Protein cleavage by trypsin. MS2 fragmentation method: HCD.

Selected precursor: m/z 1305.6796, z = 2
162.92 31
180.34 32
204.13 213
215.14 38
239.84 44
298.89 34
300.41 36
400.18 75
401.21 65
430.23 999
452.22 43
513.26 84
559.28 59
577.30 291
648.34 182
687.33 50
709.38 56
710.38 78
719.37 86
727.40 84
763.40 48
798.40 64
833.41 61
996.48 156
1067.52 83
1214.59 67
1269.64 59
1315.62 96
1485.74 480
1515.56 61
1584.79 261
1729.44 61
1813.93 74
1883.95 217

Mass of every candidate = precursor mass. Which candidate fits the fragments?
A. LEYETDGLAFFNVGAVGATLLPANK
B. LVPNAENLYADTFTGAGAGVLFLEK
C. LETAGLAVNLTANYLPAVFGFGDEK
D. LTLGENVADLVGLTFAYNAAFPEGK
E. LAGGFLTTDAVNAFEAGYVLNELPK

Option D: LTLGENVADLVGLTFAYNAAFPEGK. How many b and y ions does each candidate match? 0 for A, 1 for B, 0 for C, 15 for D and 0 for E.

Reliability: 99%
Fragment assignments: 204.13 -> y(2) | 430.23 -> y(4) | 577.30 -> y(5) | 648.34 -> y(6) | 719.37 -> y(7) | 833.41 -> y(8) | 996.48 -> y(9) | 1067.52 -> y(10) | 1214.59 -> y(11) | 1315.62 -> y(12) | 1485.74 -> y(14) | 1584.79 -> y(15) | 1883.95 -> y(18) | 215.14 -> b(2) | 727.40 -> b(7) | 559.28 -> y(5)-H2O | 709.38 -> b(7)-H2O | 710.38 -> b(7)-NH3 | 400.18 -> internal GENV | 401.21 -> internal TLGE